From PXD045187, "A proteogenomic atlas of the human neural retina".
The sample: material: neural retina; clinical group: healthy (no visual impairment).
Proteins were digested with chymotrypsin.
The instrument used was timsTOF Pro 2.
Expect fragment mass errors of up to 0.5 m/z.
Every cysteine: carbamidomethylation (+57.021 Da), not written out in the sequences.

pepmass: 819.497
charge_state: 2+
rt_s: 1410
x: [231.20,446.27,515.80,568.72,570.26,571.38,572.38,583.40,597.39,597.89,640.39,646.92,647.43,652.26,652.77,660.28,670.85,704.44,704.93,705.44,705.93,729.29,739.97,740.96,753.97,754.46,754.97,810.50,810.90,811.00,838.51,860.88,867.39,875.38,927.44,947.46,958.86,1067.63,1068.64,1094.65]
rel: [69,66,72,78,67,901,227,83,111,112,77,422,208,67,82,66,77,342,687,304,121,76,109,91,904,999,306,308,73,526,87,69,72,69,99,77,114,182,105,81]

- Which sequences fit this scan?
  KVGSAKPGLQKVVDVL
Reliability: 99%

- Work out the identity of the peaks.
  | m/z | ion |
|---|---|
| 231.20 | y2 |
| 1067.63 | y10 |
| 571.38 | b6 |
| 838.51 | b9 |
| 1094.65 | b11 |
| 597.39 | b12(2+) |
| 646.92 | b13(2+) |
| 704.44 | b14(2+) |
| 753.97 | b15(2+) |
| 640.39 | a7 |
| 810.50 | precursor-H2O(2+) |
| 572.38 | b6+i |
| 1068.64 | y10+i |